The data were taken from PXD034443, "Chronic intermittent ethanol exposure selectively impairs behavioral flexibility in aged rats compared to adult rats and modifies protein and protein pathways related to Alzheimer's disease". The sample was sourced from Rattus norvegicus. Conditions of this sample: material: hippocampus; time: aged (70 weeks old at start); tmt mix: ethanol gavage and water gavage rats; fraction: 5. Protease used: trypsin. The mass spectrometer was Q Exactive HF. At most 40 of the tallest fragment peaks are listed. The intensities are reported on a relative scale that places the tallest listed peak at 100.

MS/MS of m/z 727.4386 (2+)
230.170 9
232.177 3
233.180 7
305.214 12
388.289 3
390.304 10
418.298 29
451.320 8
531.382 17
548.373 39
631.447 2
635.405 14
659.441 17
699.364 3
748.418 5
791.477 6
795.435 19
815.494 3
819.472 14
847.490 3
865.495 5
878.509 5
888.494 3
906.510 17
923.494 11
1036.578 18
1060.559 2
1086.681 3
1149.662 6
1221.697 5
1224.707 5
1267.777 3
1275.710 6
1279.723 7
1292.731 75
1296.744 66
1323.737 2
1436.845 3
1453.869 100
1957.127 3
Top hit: (tmtpro)-LLQC(cam)SPK(tmtpro)
How sure: 99%
Other candidates: none in contention
Modified residues: a TMTpro tag on the N-terminus, carbamidomethylation on C4 and a TMTpro tag on K7
Theoretical neutral mass: 1452.8620 Da
Intensity explained: 60%
Cleavages seen: 6 of 6
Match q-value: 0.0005
Precursor neutral mass: 1452.863 Da
Order taken from the database: none
Identified fragments: 451.32 [y1], 548.37 [y2], 635.41 [y3], 795.44 [y4], 923.49 [y5], 1036.58 [y6], 418.30 [b1], 531.38 [b2], 659.44 [b3], 819.47 [b4], 906.51 [b5], 888.49 [b5-H2O], 390.30 [a1], 631.45 [a3], 791.48 [a4], 878.51 [a5], 1453.87 [parent], 305.21 [intact tag]